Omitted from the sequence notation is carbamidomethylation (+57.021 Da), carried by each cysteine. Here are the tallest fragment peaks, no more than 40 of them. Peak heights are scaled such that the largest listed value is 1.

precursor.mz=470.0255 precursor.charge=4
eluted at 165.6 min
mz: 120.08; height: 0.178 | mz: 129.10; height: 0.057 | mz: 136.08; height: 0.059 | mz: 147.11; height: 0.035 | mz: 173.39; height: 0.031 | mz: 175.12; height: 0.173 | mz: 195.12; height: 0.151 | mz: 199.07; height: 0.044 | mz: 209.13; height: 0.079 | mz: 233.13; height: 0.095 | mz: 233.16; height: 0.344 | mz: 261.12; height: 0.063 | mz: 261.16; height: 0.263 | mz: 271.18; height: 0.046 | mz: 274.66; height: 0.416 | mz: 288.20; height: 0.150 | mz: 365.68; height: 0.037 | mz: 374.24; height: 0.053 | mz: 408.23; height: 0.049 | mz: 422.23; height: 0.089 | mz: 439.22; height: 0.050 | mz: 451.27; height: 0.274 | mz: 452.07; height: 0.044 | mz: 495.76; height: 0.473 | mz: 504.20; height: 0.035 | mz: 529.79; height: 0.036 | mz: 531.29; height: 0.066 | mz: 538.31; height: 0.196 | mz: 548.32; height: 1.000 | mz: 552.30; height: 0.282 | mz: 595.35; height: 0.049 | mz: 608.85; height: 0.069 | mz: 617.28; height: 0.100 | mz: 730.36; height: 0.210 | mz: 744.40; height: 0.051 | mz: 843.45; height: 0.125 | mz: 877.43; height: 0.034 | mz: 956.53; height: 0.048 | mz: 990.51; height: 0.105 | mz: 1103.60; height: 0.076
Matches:
  LFILNHHDLLIPYLR (confident)
Molecular formula: C91H141N23O20; Calculated mass: 1876.0723 Da; Mass error: +0.3 ppm; Bonds covered: 9 of 14
Explained peaks:
immonium F 120.08
immonium Y 136.08
y1 175.12
PY-CO internal 233.13
a2 233.16
PY internal 261.12
b2 261.16
y2-NH3 271.18
y4^2+ 274.66
y2 288.20
b3 374.24
y3 451.27
b8^2+ 495.76
NHHD internal 504.20
y4-NH3 531.29
y4 548.32
b9^2+ 552.30
b10^2+ 608.85
b8 990.51
b9 1103.60

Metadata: Sample details: organism: human gut microbiota; material: fecal microbes (stool). Digestion: trypsin. Peptides were fragmented with HCD and the spectra were recorded on Orbitrap Fusion.